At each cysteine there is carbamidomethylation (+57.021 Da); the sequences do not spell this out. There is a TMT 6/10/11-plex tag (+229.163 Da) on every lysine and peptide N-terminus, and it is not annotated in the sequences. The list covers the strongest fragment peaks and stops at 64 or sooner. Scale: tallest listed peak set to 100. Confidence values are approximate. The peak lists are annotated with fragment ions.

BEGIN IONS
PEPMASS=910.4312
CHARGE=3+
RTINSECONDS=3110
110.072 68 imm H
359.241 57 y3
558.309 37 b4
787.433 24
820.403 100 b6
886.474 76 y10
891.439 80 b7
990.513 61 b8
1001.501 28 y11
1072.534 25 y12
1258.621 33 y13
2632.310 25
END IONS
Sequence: EAGAFDAVPCSHWADGGAGAVDLAR (90%)
Molecular formula: C115[13C]4H178N33[15N]O38S; Calculated monoisotopic mass: 2728.2867 Da; Cleavages seen: 9 of 24; Protein match: C-1-tetrahydrofolate synthase, cytoplasmic (mthfd1b, Q7ZVV5); Protein positions: 775-799; Organism: Danio rerio; Neutral mass: 2728.272 Da; Residues whose order the peaks leave open: E1-A4, F5-D6, P9-H12, G16-D22, L23-R25

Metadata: Sample source (organism): Danio rerio. Sample details: material: liver; time: 21 days exposure. Digest: trypsin. Acquisition was done on Q Exactive.